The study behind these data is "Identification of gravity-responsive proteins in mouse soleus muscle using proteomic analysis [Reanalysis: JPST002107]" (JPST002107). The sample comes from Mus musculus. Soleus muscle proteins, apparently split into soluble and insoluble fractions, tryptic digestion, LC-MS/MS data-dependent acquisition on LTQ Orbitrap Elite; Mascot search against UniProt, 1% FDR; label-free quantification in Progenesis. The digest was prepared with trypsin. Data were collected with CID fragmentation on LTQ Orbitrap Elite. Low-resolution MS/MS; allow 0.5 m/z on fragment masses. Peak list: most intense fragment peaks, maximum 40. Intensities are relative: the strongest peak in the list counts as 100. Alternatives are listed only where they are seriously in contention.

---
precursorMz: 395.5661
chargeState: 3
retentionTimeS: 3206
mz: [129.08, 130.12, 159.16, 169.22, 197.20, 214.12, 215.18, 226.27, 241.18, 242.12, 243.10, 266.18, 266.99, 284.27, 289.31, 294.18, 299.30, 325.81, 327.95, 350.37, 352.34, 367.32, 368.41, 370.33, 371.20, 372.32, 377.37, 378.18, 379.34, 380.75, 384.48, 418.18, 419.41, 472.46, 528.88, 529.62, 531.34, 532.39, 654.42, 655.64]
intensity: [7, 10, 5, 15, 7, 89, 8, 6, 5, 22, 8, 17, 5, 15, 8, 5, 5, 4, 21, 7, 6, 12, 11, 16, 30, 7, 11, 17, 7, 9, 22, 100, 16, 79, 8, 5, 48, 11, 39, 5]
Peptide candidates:
1. [Carbamidomethyl]-ALQRQLKDR - leaning
Precursor neutral mass: 1183.676 Da
Annotated peaks: 129.08 is b1, 214.12 is a2, 242.12 is b2, 266.18 is y4(2+), 327.95 is b5(2+), 370.33 is b3, 384.48 is b6(2+), 418.18 is y3, 472.46 is y7(2+), 528.88 is y8(2+), 531.34 is y4, 532.39 is y4 iso1, 654.42 is b5